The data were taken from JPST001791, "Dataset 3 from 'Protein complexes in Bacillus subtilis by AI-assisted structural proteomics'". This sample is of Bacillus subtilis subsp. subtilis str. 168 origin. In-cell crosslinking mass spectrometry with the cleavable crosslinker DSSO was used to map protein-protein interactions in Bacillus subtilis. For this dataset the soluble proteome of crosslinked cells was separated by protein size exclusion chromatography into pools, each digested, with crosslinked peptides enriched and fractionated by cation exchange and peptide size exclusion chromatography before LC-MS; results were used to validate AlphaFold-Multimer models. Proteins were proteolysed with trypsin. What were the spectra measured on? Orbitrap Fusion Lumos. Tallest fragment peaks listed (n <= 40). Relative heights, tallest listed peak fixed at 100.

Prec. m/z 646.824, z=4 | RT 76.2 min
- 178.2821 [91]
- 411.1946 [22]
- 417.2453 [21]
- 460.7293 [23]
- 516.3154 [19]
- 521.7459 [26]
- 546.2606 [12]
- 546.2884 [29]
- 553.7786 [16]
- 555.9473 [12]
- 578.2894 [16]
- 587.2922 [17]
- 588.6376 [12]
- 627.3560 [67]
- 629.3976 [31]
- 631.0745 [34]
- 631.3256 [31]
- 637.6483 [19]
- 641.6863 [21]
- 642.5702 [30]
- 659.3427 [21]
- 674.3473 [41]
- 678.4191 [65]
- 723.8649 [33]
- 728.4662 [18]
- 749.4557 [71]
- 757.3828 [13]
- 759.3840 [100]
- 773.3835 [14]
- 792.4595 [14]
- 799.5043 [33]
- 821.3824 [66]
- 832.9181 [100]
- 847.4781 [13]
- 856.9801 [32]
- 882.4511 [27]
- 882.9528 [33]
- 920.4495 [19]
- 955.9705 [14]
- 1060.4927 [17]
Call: KYNDIREGDILEAFVM(ox)QEIER [fairly confident]
PTMs: oxidation on M16
Chemical formula: C112H178N30O38S
Calculated monoisotopic mass: 2583.2639 Da
Explained intensity: 49%
Bonds covered: 9 of 20
From protein: Translation initiation factor IF-2 (infB, P17889)
Position in protein: 695-715
Neutral mass: 2583.267 Da
Order not shown by the fragments: K1-D9, I19-R21
Fragment assignments: 417.2453 y3+ +IER, 546.2884 y4+ +E, 674.3473 y5+ +Q, 821.3824 y6+ +M(ox), 411.1946 y6++, 920.4495 y7+ +V, 460.7293 y7++, 546.2606 b9++, 659.3427 b11++ +IL, 723.8649 b12++ +E, 759.3840 b13++ +A, 832.9181 b14++ +F, 882.4511 b15++ +V, 588.6376 b15+++, 955.9705 b16++ +M(ox), 637.6483 b16+++, 757.3828 y6-CH4SO+, 642.5702 precursor-NH3++++, 882.9528 b15++ iso1